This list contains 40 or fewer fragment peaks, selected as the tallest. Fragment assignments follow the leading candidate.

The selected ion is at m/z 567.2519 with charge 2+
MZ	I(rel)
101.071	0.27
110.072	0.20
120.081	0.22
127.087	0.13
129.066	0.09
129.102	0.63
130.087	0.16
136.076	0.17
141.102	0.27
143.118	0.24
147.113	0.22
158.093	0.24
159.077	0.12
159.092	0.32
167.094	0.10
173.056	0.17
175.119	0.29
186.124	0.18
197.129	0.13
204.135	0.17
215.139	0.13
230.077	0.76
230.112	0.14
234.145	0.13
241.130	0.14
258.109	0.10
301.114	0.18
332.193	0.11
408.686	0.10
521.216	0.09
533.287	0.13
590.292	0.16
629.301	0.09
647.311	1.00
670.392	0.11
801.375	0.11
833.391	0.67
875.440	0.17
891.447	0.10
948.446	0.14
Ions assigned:
  175.119 y1 +R
  590.292 y4 +TE(cam)Q
  647.311 y5 +G
  833.391 y6 +W
  173.056 b2 +DG
  230.077 b3 +G
  301.114 b4 +A
  158.093 y1-NH3
  629.301 y5-H2O
  408.686 y6-NH3^2+
  129.066 GA internal
  159.077 GT internal
  101.071 Imm-Q
  159.092 Imm-W
ID: DGGAWGTE(cam)QR
Estimated probability: 70%
Precursor neutral mass: 1132.489 Da

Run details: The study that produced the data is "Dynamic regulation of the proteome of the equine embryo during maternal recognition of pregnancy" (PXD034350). The sample comes from Equus caballus. Experimental condition: material: embryo (conceptus). Protease used: trypsin. Mass spectrometer Q Exactive HF, fragmentation HCD.